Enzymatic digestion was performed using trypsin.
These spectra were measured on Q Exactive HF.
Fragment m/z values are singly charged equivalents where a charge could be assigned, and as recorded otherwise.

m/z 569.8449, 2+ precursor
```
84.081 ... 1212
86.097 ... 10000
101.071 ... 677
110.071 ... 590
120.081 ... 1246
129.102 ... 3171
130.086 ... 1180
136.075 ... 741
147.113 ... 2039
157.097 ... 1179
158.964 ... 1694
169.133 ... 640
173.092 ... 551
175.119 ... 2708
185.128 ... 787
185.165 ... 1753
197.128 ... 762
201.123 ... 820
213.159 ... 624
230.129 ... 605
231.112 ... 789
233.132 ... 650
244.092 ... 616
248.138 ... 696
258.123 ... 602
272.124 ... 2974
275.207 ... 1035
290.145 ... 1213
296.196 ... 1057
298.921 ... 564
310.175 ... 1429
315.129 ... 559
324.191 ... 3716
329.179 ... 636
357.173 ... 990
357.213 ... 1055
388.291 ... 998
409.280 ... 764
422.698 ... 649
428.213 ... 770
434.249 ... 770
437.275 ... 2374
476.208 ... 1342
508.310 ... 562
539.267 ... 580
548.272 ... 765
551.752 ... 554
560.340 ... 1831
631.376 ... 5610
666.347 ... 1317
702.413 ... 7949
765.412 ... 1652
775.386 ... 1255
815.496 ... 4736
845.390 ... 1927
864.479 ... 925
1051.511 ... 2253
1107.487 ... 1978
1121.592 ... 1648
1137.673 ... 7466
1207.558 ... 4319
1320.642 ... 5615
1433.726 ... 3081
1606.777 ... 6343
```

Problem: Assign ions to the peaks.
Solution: 147.113 y1 +K | 275.207 y2 +K | 388.291 y3 +I | 560.340 y5 +GD | 631.376 y6 +A | 702.413 y7 +A | 815.496 y8 +L | 324.191 b3 +[Gln->pyro-Glu]-QIV | 437.275 b4 +L | 508.310 b5 +A | 864.479 b9 | 129.102 y1-H2O | 130.086 y1-NH3 | 197.128 a2 | 296.196 a3 | 409.280 a4 | 244.092 internal-AGD | 315.129 internal-AAGD | 357.173 internal-AGDI | 357.213 internal-DIK | 84.081 immonium K-NH3 | 86.097 immonium L/I | 101.071 immonium Q

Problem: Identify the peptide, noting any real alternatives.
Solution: [Gln->pyro-Glu]-QIVLAAGDIKK (99%)

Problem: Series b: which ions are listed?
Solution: b3, b4, b5 and b9.

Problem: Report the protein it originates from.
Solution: Cation diffusion facilitator family transporter (NVIE_012300, A0A060HIW8), residues 402 to 412.

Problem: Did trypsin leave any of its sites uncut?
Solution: The missed-cleavage count is 1, with no cut after K10.